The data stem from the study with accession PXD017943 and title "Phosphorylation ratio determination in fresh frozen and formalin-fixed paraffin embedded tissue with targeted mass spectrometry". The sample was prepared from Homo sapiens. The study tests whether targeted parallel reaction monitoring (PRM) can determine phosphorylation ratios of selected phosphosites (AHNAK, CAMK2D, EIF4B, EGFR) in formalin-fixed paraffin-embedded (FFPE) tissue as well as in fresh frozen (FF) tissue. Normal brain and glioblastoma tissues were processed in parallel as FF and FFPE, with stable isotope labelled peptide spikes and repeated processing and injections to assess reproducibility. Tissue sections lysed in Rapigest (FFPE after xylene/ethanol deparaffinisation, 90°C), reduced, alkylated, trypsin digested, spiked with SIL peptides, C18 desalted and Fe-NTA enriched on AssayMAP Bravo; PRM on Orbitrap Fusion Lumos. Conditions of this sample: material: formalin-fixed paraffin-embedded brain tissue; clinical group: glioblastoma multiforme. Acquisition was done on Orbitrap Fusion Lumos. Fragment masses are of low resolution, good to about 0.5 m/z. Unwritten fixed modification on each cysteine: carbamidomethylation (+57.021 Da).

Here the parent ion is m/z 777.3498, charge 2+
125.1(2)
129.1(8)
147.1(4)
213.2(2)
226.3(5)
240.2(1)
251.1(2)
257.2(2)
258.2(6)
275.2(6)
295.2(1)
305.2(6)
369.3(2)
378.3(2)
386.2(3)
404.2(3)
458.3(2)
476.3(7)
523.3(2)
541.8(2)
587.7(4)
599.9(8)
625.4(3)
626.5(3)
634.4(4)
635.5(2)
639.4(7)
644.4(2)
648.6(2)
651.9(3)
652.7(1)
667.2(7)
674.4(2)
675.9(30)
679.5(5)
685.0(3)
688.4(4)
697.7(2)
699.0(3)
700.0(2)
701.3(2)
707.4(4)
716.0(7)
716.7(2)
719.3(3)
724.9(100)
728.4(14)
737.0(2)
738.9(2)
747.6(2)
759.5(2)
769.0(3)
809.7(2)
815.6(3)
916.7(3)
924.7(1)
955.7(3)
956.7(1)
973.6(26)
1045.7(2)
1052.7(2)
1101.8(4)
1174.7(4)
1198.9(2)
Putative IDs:
- QEPKEPALS(ph)M(ox)EAK (0.80)
- something else (0.20)
Precursor neutral mass: 1552.685 Da
Annotation: {"147.1": "y1", "258.2": "b2", "129.1": "y1-H2O", "476.3": "y4-H2O", "973.6": "y9-H3PO4", "599.9": "y11-H3PO4^2", "728.4": "precursor-H3PO4^2"}